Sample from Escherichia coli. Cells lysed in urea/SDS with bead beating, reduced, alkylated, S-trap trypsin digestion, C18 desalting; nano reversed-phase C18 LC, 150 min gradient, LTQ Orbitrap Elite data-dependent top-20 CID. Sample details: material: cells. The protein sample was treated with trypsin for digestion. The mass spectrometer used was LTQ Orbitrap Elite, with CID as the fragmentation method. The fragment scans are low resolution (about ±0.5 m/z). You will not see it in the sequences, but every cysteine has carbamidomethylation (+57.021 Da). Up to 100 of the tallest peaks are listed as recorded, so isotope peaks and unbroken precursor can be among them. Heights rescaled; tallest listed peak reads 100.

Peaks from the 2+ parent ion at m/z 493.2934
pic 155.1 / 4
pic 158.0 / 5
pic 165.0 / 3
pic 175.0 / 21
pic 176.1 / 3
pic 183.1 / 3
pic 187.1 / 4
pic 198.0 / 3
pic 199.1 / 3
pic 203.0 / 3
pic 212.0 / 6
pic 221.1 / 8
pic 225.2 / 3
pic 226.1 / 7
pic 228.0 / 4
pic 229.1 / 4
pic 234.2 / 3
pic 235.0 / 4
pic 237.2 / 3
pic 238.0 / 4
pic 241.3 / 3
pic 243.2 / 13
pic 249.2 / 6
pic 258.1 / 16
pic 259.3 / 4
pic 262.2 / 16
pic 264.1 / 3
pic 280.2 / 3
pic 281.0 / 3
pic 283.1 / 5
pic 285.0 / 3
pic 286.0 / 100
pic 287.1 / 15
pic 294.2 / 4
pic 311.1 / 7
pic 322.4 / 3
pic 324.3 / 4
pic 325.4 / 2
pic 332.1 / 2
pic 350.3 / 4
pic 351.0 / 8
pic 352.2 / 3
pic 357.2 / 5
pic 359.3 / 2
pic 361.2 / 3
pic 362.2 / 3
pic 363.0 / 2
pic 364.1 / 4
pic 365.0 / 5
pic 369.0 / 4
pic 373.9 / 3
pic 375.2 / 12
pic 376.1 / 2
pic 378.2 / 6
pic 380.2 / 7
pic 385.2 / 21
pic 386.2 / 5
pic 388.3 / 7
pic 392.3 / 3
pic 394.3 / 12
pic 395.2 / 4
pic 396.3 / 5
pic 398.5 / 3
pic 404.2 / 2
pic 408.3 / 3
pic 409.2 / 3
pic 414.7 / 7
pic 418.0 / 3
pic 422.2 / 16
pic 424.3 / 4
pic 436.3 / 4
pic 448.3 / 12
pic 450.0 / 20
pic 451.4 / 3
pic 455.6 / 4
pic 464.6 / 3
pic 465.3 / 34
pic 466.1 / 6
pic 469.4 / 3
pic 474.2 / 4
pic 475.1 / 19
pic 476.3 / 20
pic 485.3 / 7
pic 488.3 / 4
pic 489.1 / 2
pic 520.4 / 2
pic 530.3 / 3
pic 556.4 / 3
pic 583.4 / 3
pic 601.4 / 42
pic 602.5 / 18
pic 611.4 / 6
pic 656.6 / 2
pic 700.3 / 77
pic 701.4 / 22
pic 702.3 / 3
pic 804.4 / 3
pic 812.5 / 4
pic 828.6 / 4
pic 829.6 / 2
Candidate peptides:
1. (+26)-MQVILLDK (0.90)
Theoretical neutral mass: 984.5678 Da | Precursor mass error: +4.5 ppm | Matched intensity: 44% | Bond coverage: 6 of 7 | Source protein: Large ribosomal subunit protein bL9 (rplI, P0A7R3) | Location: 1-8 | Protein's organism: Escherichia coli | Measured neutral mass: 984.572 Da
Explained peaks:
b2 286.0
y6 700.3
y5 601.4
y6+i 701.4
b3 385.2
y5+i 602.5
a2 258.1
y2 262.2
y3 375.2
y6²⁺ 351.0
b5 611.4
b1 158.0
b3+i 386.2
y4 488.3
y7 828.6
y7+i 829.6
y3+i 376.1